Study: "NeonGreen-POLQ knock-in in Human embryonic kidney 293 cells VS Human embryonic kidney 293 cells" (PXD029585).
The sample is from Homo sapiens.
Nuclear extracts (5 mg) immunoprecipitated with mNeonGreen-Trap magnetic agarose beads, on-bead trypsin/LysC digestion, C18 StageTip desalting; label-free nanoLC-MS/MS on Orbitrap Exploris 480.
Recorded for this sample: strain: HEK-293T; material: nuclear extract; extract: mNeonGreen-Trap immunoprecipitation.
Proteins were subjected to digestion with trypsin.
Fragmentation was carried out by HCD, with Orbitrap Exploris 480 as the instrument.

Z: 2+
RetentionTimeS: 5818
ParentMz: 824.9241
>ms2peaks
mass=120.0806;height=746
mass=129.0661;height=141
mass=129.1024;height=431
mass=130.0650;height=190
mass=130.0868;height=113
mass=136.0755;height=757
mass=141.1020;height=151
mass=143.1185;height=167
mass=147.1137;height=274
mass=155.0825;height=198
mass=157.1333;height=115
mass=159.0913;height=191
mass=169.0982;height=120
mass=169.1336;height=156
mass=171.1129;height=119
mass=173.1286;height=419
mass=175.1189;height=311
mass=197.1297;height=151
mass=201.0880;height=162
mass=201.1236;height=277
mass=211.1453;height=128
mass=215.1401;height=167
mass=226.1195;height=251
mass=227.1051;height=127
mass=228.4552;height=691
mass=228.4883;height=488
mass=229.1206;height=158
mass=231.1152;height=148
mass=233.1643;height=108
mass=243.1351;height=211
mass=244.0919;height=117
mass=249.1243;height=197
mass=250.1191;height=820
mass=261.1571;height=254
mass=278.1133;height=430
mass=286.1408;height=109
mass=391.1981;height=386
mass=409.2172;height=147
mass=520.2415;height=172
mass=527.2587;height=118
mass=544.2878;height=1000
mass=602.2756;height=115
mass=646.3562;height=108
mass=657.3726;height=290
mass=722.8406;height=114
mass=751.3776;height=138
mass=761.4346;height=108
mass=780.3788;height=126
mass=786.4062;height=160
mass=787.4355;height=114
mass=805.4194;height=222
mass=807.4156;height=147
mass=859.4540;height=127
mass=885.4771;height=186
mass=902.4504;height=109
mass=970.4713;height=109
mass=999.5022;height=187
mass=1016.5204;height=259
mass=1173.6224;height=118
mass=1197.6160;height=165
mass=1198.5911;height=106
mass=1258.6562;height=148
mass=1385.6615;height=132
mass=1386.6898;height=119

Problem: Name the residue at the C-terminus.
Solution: Lysine (K)

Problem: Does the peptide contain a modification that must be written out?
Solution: No modification to report.

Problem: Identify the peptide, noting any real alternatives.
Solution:
* NYLELMVELPWNK | 99%

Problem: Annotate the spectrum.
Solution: y4 at 544.2878 | a2 at 250.1191 | Imm-Y at 136.0755 | y1-H2O at 129.1024 | b2 at 278.1133 | b3 at 391.1981 | y5 at 657.3726 | y1 at 147.1137 | y8 at 1016.5204 | y2 at 261.1571 | Imm-W at 159.0913 | y8-NH3 at 999.5022 | y7 at 885.4771 | b4 at 520.2415 | y6 at 786.4062 | y10 at 1258.6562 | y4-NH3 at 527.2587 | y1-NH3 at 130.0868

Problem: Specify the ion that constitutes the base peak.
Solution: Identity of m/z 544.2878: y4 - the last 4 residues (PWNK), charge 1+.

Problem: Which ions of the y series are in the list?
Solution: y1, y2, y4, y5, y6, y7, y8 and y10.

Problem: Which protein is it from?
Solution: Lon protease homolog 2, peroxisomal (LONP2, Q86WA8), residues 312 to 324.

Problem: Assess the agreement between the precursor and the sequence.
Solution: Compared with the calculated m/z (824.9238), the error amounts to +0.4 ppm.